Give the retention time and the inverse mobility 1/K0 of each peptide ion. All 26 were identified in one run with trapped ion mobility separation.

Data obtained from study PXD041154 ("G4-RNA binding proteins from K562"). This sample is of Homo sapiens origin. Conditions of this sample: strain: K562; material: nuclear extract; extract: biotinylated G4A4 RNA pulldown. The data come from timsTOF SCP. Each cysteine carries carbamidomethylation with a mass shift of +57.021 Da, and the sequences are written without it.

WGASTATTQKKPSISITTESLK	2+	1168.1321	20.4	1.239
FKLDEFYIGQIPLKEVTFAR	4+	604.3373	39.4	0.848
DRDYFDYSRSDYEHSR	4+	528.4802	18.1	0.782
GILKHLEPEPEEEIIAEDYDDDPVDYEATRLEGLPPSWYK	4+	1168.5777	37.5	0.992
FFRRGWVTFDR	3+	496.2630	23.4	0.786
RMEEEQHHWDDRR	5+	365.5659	8.6	0.664
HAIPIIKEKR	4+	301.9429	9.7	0.639
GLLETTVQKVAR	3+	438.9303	23.4	0.746
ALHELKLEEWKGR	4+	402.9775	18.7	0.741
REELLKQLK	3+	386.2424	14.6	0.754
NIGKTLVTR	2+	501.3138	12.8	0.832
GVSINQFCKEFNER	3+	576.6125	26.4	0.811
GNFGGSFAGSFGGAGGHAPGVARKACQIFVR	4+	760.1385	27.0	1.024
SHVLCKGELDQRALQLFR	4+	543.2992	25.3	0.864
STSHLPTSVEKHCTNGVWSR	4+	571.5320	15.3	0.847
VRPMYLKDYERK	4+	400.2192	14.5	0.698
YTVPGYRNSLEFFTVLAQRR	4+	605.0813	37.3	0.911
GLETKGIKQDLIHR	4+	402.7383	15.6	0.722
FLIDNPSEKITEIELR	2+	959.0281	32.0	1.178
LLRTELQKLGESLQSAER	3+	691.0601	29.9	0.923
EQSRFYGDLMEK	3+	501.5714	21.7	0.778
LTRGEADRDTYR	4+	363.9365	8.3	0.704
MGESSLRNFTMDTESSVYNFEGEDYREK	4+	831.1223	32.2	0.976
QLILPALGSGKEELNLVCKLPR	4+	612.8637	34.3	0.905
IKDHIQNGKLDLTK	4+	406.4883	13.3	0.764
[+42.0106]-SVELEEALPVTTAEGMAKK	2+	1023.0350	34.7	1.197